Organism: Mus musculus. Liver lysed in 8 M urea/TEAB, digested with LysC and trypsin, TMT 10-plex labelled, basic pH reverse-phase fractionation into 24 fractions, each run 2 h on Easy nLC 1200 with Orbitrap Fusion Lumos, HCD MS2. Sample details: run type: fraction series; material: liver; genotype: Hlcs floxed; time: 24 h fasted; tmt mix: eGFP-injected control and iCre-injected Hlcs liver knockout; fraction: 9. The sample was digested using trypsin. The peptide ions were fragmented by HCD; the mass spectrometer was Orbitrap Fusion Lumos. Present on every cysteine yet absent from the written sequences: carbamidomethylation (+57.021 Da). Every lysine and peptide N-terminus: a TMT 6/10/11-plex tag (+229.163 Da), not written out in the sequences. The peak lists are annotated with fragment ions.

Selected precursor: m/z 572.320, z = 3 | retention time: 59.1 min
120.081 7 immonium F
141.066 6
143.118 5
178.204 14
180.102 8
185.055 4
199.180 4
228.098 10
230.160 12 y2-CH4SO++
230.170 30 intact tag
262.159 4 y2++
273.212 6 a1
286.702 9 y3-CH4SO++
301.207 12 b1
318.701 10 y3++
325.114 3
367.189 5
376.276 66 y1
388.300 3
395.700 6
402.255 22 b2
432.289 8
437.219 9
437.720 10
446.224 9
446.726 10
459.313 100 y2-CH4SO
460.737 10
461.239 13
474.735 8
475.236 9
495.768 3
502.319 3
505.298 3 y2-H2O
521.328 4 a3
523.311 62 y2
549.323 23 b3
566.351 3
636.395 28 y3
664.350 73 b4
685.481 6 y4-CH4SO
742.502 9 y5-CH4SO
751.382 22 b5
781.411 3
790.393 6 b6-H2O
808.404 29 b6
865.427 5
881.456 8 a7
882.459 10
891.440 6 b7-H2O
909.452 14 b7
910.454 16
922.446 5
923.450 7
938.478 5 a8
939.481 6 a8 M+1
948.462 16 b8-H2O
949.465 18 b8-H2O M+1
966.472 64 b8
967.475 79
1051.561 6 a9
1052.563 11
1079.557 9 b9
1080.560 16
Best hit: ATFDSGTGLLM(+15.99)K
How sure: high
Formula: C70[13C]8H129N15[15N]2O23S; Monoisotopic mass: 1713.9377 Da; Share of listed intensity explained: 69%; Cleavages seen: 11 of 11; Residues whose order the peaks leave open: none